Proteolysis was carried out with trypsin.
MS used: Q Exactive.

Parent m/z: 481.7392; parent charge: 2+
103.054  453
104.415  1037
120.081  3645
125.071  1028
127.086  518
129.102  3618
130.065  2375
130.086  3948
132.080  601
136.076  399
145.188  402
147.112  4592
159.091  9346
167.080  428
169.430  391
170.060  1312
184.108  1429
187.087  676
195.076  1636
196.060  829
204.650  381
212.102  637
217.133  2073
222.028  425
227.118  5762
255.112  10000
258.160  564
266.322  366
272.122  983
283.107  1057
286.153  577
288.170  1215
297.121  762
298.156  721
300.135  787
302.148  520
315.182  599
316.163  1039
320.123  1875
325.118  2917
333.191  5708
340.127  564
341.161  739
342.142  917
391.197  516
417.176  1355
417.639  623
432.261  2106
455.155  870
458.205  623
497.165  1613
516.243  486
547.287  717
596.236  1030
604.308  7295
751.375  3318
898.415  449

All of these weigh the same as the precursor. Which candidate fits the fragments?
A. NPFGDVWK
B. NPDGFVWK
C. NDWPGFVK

Option A.

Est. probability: 0.99
Marked peaks:
ion	m/z
imm W	159.091
y5+	604.308
y2+	333.191
y1+	147.112
y1-NH3+	130.086
imm F	120.081
y1-H2O+	129.102
y6+	751.375
y3+	432.261
int FGD	320.123
b2-NH3+	195.076
a2+	184.108
int PFGD	417.176
y2-NH3+	316.163
int GDV	272.122
b3-NH3+	342.142
b3-H2O+	341.161
y4+	547.287
b2+	212.102
int GDVW	458.205
y2-H2O+	315.182
int VW	286.153
int VW-CO	258.160
int PFG	302.148
int PFGDV	516.243